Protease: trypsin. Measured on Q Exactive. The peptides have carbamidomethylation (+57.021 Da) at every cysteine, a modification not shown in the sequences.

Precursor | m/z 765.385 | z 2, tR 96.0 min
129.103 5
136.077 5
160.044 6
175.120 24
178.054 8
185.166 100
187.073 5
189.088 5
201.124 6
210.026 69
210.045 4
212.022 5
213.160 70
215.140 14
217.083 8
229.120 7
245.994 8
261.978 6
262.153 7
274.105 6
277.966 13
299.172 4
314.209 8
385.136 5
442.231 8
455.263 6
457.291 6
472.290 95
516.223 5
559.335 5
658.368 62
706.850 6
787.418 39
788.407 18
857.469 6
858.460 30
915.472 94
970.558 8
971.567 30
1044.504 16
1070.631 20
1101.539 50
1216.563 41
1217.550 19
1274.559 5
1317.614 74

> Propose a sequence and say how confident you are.
VLTDGEGAEWPLSR, 99%

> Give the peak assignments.
mz,ion
175.120,y1+
185.166,a2+
187.073,int(GE)
189.088,int(TD-CO)
201.124,int(LS)
213.160,b2+
215.140,int(LT)
217.083,int(TD)
262.153,y2+
274.105,int(TDG)
314.209,b3+
455.263,y4-NH3+
472.290,y4+
658.368,y5+
706.850,y13-H2O++
787.418,y6+
915.472,y8+
1101.539,y10+
1216.563,y11+
1317.614,y12+

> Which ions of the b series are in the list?
b2 and b3.

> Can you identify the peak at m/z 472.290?
The peak at m/z 472.290 is assigned to y4+, which represents the last 4 residues (PLSR), charge 1+.

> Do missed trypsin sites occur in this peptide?
It has none.